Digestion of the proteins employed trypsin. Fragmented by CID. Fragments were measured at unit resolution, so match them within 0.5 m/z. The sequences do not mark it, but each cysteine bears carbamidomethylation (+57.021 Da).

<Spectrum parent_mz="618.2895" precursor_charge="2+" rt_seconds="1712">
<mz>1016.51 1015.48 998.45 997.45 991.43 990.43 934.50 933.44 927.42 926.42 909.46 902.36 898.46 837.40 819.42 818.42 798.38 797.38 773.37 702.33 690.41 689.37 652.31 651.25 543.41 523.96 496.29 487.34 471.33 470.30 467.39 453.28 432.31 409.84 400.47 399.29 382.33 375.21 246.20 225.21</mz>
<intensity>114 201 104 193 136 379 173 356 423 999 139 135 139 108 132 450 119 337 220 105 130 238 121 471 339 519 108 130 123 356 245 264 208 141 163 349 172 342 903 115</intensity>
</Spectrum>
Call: RIEADM(ox)EEAR
Match probability: 0.99
Alternative assignments: none in contention
Theoretical neutral mass: 1234.5612 Da
Mass error: +2.6 ppm
Explained intensity: 36%
Cleavages seen: 5 of 9
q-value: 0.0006
Order not fixed by the main ion series: R1-E3, M6-E7, A9-R10
Ion assignments:
y2 246.20
y3 375.21
b3-NH3 382.33
b3 399.29
b4-NH3 453.28
b4 470.30
b4+i 471.33
y5 651.25
y5+i 652.31
y7 837.40
b8 990.43
b8+i 991.43